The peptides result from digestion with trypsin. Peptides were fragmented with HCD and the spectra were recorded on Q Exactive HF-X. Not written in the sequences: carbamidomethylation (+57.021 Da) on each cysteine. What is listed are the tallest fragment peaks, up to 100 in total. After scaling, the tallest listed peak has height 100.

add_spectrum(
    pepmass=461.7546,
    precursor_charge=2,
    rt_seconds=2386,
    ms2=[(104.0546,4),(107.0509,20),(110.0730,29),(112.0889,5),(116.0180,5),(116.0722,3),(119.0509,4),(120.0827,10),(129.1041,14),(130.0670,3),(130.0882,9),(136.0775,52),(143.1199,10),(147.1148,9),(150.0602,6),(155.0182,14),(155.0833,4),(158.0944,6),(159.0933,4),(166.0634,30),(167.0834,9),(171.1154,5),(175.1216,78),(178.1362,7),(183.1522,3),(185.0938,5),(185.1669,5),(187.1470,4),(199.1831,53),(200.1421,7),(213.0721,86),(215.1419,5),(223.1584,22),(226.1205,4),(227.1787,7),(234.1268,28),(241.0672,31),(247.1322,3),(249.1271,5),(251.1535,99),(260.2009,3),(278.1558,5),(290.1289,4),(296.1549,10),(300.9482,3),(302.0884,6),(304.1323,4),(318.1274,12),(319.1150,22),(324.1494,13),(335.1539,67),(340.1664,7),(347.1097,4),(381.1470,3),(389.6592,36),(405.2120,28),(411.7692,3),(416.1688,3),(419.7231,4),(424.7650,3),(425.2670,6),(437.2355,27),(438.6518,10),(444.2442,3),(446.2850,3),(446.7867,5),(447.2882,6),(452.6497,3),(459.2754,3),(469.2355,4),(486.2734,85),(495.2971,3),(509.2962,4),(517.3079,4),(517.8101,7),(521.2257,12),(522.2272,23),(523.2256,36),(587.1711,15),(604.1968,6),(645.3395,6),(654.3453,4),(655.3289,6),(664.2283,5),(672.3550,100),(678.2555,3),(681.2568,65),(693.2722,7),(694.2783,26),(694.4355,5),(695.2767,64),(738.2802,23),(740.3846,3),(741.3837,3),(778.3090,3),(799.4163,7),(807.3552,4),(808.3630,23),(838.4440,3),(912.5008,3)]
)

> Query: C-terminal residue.
The residue is arginine (R).

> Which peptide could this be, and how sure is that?
1. LHWPVDR (90%)

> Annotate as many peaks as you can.
110.0730 immonium H
112.0889 immonium R-NH3
158.0944 y1-NH3
159.0933 immonium W
175.1216 y1
223.1584 a2
251.1535 b2
405.2120 y6++
437.2355 b3
486.2734 y4
654.3453 y5-H2O
655.3289 y5-NH3
672.3550 y5

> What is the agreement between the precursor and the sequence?
The theoretical value, m/z 461.7483, yields a relative error of +13.6 ppm.

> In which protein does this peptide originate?
Class I SAM-dependent methyltransferase (MX635_00315, A0AAW8R6Z5, Carnobacterium divergens), residues 165 to 171 (shared; other genes: 2).